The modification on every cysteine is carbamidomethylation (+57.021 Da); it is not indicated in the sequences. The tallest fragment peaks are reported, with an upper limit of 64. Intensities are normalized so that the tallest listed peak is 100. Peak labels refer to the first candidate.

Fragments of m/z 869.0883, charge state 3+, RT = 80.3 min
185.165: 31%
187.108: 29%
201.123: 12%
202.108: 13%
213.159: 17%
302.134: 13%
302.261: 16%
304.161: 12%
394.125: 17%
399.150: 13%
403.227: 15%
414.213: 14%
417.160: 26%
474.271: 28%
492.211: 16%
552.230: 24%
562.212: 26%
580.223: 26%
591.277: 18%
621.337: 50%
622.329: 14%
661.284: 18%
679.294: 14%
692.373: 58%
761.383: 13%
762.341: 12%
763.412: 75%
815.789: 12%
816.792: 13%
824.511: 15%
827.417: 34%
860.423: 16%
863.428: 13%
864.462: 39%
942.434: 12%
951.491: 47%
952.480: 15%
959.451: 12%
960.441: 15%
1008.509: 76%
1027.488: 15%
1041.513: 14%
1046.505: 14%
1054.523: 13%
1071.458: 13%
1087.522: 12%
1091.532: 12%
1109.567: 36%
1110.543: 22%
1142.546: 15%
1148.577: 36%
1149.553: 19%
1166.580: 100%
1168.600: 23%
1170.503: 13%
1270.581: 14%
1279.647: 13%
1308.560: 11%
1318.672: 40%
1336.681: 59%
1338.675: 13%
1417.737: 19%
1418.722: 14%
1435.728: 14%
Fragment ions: {"304.161": "y2 +ER", "403.227": "y3 +V", "474.271": "y4 +A", "621.337": "y5 +F", "692.373": "y6 +A", "763.412": "y7 +A", "864.462": "y8 +T", "951.491": "y9 +S", "1008.509": "y10 +G", "1109.567": "y11 +T", "1166.580": "y12 +G", "1279.647": "y13 +L", "1336.681": "y14 +G", "1435.728": "y15 +V", "187.108": "b2 +SV", "302.134": "b3 +D", "417.160": "b4 +D", "580.223": "b5 +Y", "679.294": "b6 +V", "1170.503": "b11", "1091.532": "y11-H2O", "1148.577": "y12-H2O", "1149.553": "y12-NH3", "1318.672": "y14-H2O", "1417.737": "y15-H2O", "1418.722": "y15-NH3", "399.150": "b4-H2O", "562.212": "b5-H2O", "661.284": "b6-H2O", "762.341": "b7-H2O", "1308.560": "b13-H2O", "552.230": "a5", "863.428": "parent-NH3^3", "201.123": "internal-VT", "394.125": "internal-DDY"}
Best match: SVDDYVTSGM[Oxidation]VVGLGTGSTAAFAVER - 0.99
Calculated mass: 2604.2377 Da
Mass error: +2.0 ppm
Share of listed intensity explained: 69%
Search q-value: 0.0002
From protein: ribose-5-phosphate isomerase (RPI, D8LDV8)
Residues: 15-40

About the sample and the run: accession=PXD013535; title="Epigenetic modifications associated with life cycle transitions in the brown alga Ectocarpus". Species sampled: Ectocarpus siliculosus. The peptides come from proteins digested with trypsin. Tandem mass spectra were obtained on Q Exactive HF-X by means of HCD fragmentation.